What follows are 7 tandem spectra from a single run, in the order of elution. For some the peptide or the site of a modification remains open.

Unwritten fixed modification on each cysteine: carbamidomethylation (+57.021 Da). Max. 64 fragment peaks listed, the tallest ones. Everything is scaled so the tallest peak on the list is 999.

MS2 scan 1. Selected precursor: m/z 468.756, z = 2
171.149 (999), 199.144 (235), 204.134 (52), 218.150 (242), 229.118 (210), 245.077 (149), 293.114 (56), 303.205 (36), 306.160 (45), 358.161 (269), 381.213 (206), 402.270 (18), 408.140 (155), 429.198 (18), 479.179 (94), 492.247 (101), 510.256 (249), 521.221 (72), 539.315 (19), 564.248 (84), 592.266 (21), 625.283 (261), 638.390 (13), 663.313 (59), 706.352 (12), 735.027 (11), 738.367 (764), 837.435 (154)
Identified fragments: 171.149 is a2, 199.144 is b2, 218.150 is y2, 229.118 is int(LD), 245.077 is int(DE), 293.114 is int(EY), 358.161 is int(LDE), 381.213 is y3, 408.140 is int(DEY), 479.179 is int(DEYA), 492.247 is y4-H2O, 510.256 is y4, 521.221 is int(LDEY), 625.283 is y5, 738.367 is y6, 837.435 is y7
Shortlist:
1. VVLDEYAK: 0.99

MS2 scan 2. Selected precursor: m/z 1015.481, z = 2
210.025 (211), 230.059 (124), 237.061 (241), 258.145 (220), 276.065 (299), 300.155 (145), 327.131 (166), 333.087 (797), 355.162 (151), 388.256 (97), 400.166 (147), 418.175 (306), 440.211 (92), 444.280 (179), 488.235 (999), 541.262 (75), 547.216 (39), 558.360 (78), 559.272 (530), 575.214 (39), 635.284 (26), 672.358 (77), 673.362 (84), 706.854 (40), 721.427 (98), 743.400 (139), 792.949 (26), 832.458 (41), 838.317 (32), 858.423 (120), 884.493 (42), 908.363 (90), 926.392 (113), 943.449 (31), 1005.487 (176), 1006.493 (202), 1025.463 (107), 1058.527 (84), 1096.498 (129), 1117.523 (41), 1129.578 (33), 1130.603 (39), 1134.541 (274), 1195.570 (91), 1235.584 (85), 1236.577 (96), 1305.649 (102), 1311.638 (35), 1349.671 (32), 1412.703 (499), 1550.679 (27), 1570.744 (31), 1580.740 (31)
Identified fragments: 300.155 is b3, 388.256 is y4, 547.216 is b5, 558.360 is y6, 706.854 is y14++, 721.427 is y7, 884.493 is y8, 1129.578 is y11, 1412.703 is y14
Shortlist:
1. ADLCSAPGEASSYYAVAVAK: 0.90

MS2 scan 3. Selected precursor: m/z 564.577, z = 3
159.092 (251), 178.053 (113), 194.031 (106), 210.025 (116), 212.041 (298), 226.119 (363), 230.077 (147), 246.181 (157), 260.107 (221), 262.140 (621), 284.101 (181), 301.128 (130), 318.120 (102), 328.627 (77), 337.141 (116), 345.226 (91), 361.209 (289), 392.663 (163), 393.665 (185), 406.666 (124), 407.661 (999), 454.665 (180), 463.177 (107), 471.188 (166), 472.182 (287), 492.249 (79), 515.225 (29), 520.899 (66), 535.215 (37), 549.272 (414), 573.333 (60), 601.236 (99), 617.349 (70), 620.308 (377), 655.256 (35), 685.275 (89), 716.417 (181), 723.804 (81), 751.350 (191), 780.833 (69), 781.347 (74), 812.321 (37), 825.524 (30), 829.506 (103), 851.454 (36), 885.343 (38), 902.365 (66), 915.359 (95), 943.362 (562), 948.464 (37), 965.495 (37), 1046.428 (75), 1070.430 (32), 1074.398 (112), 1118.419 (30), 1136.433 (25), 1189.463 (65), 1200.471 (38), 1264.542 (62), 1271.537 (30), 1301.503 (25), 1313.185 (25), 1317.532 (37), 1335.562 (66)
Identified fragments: 260.107 is int(MAG), 262.140 is y2, 361.209 is y3, 492.249 is y4, 515.225 is b5, 520.899 is y14+++, 549.272 is y5, 620.308 is y6, 723.804 is y13-NH3++, 751.350 is y7, 780.833 is y14++, 885.343 is y8-NH3, 902.365 is y8, 1200.471 is b11, 1264.542 is y11, 1317.532 is y12-H2O, 1335.562 is y12
Shortlist:
1. MPQASFQEMAGMVDK and a sodium ion in place of a proton (+21.982 Da), position not fixed by the fragments: 0.90

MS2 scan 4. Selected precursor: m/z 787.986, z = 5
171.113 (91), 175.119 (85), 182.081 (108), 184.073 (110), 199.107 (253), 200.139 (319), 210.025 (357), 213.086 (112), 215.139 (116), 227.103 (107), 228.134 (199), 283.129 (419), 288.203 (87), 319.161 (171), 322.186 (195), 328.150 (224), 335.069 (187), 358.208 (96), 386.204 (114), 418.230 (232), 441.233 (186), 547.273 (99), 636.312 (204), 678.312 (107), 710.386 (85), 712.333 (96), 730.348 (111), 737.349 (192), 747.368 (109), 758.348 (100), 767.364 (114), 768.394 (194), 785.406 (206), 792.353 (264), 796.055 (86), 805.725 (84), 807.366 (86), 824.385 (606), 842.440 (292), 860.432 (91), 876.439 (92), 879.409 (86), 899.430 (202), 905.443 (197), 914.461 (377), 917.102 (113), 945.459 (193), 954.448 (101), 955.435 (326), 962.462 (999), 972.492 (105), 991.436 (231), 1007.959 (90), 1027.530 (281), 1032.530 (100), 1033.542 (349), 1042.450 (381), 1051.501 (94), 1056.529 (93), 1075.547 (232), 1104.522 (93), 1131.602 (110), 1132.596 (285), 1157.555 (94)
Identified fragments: 200.139 is a2, 228.134 is b2, 319.161 is y3, 418.230 is y4, 547.273 is y5, 678.312 is y6, 767.364 is b20+++, 792.353 is y7, 905.443 is y8, 962.462 is y9, 991.436 is b8, 1075.547 is y10, 1104.522 is b9
Shortlist:
1. NIKEDEDFIESNKMHGINGQLYGNLLGLNMEVGDK via the M+1 peak: 0.65
2. NIKEDEDFIESNKMHGIN[Deamidated]GQLYGNLLGLNMEVGDK: 0.20

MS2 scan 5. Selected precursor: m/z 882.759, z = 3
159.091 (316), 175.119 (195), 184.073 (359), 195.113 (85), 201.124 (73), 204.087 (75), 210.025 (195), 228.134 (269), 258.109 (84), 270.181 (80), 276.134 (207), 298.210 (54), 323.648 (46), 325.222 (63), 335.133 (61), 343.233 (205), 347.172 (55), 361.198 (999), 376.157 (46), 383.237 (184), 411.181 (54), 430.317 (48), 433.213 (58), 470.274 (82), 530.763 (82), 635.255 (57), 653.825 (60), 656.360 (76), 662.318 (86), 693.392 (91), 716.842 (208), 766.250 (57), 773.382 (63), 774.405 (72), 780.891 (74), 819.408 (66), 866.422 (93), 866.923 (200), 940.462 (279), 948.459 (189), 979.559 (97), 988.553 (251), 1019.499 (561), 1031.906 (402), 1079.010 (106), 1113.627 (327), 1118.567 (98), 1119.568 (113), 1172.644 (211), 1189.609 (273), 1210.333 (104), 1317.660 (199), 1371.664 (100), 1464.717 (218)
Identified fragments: 159.091 is immonium W, 335.133 is b4, 347.172 is int(FQA), 383.237 is y3, 411.181 is int(WSH), 433.213 is int(STIM), 470.274 is y4, 656.360 is y5, 773.382 is y13-H2O++, 819.408 is y6, 948.459 is y7, 1019.499 is y8, 1118.567 is y9, 1119.568 is y9 13C, 1189.609 is y10, 1317.660 is y11, 1464.717 is y12
Shortlist:
1. GGYGSTQSTIMVFQAVAEYWSHVK: 0.90

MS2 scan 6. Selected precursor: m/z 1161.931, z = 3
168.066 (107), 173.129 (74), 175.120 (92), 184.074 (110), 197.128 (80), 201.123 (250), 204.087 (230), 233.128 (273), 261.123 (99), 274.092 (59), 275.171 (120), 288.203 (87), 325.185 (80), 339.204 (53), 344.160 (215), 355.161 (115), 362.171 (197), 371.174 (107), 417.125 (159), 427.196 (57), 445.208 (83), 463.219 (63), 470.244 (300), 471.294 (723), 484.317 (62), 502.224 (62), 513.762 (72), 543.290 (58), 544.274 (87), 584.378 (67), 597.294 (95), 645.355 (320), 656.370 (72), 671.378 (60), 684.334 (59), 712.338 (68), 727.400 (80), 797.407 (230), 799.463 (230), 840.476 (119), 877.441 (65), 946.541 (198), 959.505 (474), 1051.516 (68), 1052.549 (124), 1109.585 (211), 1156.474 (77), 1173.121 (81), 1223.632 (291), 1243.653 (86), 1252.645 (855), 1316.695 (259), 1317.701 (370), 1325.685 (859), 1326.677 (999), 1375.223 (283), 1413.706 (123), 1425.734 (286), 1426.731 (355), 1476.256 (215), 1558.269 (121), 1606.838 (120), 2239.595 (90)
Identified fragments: 173.129 is a2, 175.120 is y1, 201.123 is b2, 288.203 is y2, 344.160 is int(PYT-H2O), 362.171 is int(PYT), 463.219 is int(PYTT), 645.355 is y5, 959.505 is y17++, 1109.585 is b22-H2O++, 1223.632 is y22++, 1325.685 is y24++, 1375.223 is y25++, 1425.734 is y26++, 1476.256 is y27++
Shortlist:
1. SLAPYTTVFGTQLADATATVRAEVMKDVEELR via the M+1 peak: 0.90

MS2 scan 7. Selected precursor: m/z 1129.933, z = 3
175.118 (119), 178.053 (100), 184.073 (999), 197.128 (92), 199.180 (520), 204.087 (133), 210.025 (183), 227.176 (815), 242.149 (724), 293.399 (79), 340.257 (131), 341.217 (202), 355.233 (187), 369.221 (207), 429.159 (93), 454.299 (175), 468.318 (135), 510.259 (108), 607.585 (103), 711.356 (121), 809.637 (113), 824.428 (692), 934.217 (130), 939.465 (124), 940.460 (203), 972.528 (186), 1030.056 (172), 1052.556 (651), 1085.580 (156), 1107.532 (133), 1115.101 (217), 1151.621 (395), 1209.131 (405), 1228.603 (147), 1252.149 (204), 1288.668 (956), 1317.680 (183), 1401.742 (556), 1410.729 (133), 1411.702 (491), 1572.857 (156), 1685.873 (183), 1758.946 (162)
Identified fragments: 175.118 is y1, 199.180 is a2, 227.176 is b2, 242.149 is int(LQ), 340.257 is b3, 341.217 is int(LQV), 355.233 is int(ILQ), 369.221 is y3, 454.299 is int(ILQV), 468.318 is b4, 711.356 is y6, 824.428 is y7, 939.465 is y8, 1030.056 is y19++, 1052.556 is y9, 1115.101 is y21++, 1151.621 is y10, 1209.131 is y23++, 1288.668 is y11, 1401.742 is y12
Shortlist:
1. LILQVADMSGMGLTSLAN[Deamidated]AVIHVIDINNNPPR: 0.60
2. LILQVADMSGMGLTSLANAVIHVIDINNNPPR via the M+1 peak: 0.10

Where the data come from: The material is from Salmo salar. Cleaved with trypsin. Instrument used: Q Exactive.